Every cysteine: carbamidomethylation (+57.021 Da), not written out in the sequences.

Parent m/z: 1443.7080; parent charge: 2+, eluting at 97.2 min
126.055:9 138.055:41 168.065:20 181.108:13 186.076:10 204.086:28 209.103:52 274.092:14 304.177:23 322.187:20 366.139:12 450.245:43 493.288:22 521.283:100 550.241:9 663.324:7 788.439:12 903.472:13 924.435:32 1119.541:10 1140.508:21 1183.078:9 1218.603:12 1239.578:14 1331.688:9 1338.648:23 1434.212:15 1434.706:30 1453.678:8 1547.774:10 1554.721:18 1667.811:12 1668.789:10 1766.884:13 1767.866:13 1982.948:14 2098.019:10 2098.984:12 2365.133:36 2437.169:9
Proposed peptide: no confident match

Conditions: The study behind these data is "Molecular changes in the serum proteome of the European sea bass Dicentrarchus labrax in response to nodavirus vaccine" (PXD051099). The sample analysed here came from Dicentrarchus labrax. The peptides come from proteins digested with trypsin. Note that the instrument was Orbitrap Exploris 480.